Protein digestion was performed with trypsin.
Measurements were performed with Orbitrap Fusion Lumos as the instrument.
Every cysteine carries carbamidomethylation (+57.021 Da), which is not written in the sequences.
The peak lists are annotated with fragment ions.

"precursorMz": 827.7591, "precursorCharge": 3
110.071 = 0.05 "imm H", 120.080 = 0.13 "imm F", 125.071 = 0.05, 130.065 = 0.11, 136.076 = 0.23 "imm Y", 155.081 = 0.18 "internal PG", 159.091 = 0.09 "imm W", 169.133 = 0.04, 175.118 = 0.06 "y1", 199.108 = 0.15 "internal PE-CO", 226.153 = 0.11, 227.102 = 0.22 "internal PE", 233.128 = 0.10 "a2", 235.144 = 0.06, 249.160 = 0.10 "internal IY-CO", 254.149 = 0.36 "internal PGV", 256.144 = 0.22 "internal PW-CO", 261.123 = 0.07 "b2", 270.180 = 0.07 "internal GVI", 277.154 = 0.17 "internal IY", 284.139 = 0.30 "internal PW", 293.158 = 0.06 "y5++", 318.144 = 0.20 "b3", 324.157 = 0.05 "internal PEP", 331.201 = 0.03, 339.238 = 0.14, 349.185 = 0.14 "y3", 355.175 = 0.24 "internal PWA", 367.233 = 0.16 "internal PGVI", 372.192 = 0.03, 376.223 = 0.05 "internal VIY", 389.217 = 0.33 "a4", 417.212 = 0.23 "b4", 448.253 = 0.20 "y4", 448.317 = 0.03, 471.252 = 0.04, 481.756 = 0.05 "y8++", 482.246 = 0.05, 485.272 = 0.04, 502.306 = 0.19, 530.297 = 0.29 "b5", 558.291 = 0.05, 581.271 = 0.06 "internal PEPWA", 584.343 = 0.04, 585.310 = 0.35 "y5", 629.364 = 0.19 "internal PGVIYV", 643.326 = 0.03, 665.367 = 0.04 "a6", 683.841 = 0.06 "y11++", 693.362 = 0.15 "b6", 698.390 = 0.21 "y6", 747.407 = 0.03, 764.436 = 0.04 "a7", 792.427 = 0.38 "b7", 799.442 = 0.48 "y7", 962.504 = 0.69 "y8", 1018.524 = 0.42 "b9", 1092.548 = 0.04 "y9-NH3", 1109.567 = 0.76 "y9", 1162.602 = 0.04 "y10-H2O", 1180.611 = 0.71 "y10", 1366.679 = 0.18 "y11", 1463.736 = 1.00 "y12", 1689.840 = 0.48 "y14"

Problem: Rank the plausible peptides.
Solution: YPGVIYVPEPWAFYTLHVSSR
Confidence in the match: 0.99
Not ruled out: none close

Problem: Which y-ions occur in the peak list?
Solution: y1, y3, y4, y5, y6, y7, y8, y9, y10, y11, y12 and y14.

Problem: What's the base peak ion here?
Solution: Peak at m/z 1463.736, assigned y12: the last 12 residues (PWAFYTLHVSSR), charge 1+.

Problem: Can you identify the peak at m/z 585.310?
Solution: You are looking at y5 at m/z 585.310, which corresponds to the last 5 residues (HVSSR), charge 1+.

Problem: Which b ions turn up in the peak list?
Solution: b2, b3, b4, b5, b6, b7 and b9.